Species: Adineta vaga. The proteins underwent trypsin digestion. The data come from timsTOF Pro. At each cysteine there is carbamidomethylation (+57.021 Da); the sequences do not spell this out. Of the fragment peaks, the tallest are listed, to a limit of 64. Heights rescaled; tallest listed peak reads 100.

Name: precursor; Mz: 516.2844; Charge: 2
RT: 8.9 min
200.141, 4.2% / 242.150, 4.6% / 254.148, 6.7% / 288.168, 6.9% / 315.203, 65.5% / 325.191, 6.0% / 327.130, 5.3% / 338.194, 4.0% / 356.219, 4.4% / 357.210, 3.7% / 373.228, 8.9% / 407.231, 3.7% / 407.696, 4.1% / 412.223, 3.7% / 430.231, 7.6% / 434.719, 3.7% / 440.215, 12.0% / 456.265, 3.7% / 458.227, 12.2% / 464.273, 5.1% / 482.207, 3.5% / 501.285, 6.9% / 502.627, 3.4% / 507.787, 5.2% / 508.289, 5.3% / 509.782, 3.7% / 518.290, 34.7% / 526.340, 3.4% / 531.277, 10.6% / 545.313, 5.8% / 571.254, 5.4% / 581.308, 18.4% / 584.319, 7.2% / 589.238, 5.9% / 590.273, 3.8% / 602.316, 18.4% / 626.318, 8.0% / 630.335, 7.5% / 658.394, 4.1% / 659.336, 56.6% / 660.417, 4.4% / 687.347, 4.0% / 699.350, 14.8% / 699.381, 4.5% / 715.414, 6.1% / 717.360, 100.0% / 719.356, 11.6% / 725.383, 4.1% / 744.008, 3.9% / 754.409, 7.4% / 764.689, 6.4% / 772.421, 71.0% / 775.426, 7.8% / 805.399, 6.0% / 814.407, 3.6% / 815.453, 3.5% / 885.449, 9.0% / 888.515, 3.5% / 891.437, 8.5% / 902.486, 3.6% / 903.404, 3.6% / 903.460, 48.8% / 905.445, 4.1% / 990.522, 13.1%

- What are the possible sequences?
  KMLGATDPAK
Probability correct: 99%

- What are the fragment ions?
  315.203 y3+, 430.231 y4+, 531.277 y5+, 602.316 y6+, 659.336 y7+, 772.421 y8+, 903.460 y9+, 373.228 b3+, 501.285 b5+, 717.360 b7+, 814.407 b8+, 885.449 b9+, 200.141 y2-H2O+, 412.223 y4-H2O+, 754.409 y8-H2O+, 584.319 b6-H2O+, 699.350 b7-H2O+, 434.719 b9-NH3++, 242.150 internal LGA

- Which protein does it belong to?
  nucleoside-diphosphate kinase (EDS130_LOCUS21380, A0A814QZS5, Adineta ricciae), residues 683 to 692; the same sequence is also encoded elsewhere (other genes: 2).

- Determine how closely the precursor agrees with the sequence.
  The theoretical value, m/z 516.2813, yields a relative error of +5.9 ppm.